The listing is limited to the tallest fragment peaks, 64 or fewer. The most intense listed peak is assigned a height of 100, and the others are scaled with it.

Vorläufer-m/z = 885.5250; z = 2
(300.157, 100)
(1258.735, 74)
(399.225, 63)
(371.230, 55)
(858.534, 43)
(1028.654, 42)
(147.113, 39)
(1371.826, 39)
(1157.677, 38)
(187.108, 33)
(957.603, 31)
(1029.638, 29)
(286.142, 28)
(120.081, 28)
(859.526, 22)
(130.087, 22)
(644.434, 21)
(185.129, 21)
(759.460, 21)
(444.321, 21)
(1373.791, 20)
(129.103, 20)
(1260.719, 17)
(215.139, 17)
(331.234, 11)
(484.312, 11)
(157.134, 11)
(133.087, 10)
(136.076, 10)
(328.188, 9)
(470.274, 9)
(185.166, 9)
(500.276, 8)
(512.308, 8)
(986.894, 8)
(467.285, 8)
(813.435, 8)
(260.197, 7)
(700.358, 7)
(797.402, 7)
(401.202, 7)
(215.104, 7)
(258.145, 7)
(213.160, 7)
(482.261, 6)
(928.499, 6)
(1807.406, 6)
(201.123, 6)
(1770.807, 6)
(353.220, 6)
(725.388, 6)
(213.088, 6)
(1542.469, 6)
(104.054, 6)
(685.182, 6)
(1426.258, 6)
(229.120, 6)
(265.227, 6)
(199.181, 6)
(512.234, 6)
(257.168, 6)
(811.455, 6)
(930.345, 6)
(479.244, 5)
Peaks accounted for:
ion	m/z
y1 +K	147.113
y2 +I	260.197
y3 +A	331.234
y4 +L	444.321
y6 +SI	644.434
y7 +D	759.460
y8 +V	858.534
y9 +V	957.603
y11 +EA	1157.677
y12 +T	1258.735
y13 +L	1371.826
b2 +LA	185.129
b3 +D	300.157
b4 +V	399.225
b5 +L	512.308
b8 +TEA	813.435
y1-H2O	129.103
y1-NH3	130.087
a2	157.134
a4	371.230
a5	484.312
internal-VL-CO	185.166
internal-DV-CO	187.108
internal-SI	201.123
internal-VL	213.160
internal-DV	215.104
internal-LT	215.139
internal-ADV	286.142
internal-DVL	328.188
internal-TEAV	401.202
Top candidate: LADVLTEAVVDSILAIK
Confidence: high
Mods: none | Chemical formula: C80H140N18O26 | Calculated mass: 1769.0186 Da | Intensity explained: 70% | Source protein: T-complex protein 1 subunit zeta (CCT6A, P40227) | Species: Homo sapiens | Measured neutral mass: 1769.035 Da

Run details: In terms of species, the sample is from Homo sapiens. Proteins analysed by LC-MS/MS on a Q Exactive. Experimental condition: method: Q Exactive, LC-MS/MS. Spectra were acquired by HCD fragmentation.